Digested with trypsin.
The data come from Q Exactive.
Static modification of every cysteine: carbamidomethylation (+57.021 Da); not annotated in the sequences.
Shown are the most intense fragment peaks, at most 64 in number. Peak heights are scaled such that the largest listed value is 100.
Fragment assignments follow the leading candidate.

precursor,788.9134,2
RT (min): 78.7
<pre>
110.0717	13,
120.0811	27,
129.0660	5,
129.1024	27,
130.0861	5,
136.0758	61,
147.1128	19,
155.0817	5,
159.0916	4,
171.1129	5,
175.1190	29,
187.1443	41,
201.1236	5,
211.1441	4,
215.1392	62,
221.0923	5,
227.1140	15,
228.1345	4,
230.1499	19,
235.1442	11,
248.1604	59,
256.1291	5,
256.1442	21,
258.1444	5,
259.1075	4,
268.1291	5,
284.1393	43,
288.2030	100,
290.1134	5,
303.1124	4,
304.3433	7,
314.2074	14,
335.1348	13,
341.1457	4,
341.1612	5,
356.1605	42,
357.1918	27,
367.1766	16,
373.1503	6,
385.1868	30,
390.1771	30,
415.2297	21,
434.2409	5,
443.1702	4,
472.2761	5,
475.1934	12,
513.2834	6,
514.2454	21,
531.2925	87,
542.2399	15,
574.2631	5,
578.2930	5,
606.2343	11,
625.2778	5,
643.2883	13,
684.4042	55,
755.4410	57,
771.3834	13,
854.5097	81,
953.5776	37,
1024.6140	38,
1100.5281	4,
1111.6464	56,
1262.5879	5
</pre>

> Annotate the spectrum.
y1 at 175.1190 | y2 at 288.2030 | y6 at 684.4042 | y7 at 755.4410 | y8 at 854.5097 | y9 at 953.5776 | y10 at 1024.6140 | y11 at 1111.6464 | b2 at 221.0923 | b4 at 335.1348 | b7-H2O at 606.2343 | internal-SAV at 258.1444 | internal-GGGM at 303.1124 | immonium Y at 136.0758

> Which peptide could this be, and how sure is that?
YGGGMSAVVAPIADIR
Est. probability: 99%

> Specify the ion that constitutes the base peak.
m/z 288.2030 is labelled y2, which refers to the last 2 residues (IR), charge 1+.

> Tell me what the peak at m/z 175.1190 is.
The identity of the m/z 175.1190 peak is y1: the last residue (R), charge 1+.